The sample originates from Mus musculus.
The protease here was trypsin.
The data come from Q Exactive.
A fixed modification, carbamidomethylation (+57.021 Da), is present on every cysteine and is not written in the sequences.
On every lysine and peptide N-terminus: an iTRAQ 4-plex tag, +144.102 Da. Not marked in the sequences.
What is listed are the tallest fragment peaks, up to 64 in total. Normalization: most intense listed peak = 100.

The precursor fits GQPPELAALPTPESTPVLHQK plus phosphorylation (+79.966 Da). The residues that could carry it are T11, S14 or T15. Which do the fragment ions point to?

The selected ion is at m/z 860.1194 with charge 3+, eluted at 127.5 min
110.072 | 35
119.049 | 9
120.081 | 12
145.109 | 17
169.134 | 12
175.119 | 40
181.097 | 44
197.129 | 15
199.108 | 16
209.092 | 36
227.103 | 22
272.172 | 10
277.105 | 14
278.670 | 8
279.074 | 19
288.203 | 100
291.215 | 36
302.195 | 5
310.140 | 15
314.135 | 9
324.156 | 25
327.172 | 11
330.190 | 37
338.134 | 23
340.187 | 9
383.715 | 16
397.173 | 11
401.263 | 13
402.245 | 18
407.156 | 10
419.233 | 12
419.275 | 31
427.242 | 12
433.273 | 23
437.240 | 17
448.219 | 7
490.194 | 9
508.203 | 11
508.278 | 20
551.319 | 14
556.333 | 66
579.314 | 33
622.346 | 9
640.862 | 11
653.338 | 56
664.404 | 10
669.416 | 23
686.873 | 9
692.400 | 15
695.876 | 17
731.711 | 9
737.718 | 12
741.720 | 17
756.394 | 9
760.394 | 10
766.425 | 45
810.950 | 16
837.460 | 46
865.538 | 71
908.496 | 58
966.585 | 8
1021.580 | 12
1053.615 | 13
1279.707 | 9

site: T11 | peptide: GQPPELAALPT(ph)PESTPVLHQK. y8 at 1053.615 and y10 at 1279.707 can be explained by T11 but not by S14. Supporting ion data: y7 at 966.585, y8 at 1053.615 and y10 at 1279.707. Fit: T11, not T15.

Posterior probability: 98%
Fragment annotation: 110.07 [imm(H)] | 145.11 [whole tag] | 169.13 [internal PV-CO] | 181.10 [internal TP-H2O] | 197.13 [internal PV] | 199.11 [internal TP] | 209.09 [internal PE-H2O] | 227.10 [internal PE] | 278.67 [y3++] | 279.07 [internal PT(ph)] | 291.22 [y1] | 302.20 [a2] | 314.14 [internal PES] | 324.16 [internal PPE] | 330.19 [b2] | 340.19 [internal PEL] | 401.26 [y2-H2O] | 402.25 [y2-NH3] | 419.28 [y2] | 427.24 [b3] | 433.27 [y6++] | 437.24 [internal PPEL] | 508.28 [internal PPELA] | 556.33 [y3] | 579.31 [internal PPELAA] | 653.34 [b5] | 669.42 [y4] | 766.43 [b6] | 837.46 [b7] | 865.54 [y6] | 908.50 [b8] | 966.59 [y7] | 1021.58 [b9] | 1053.62 [y8] | 1279.71 [y10]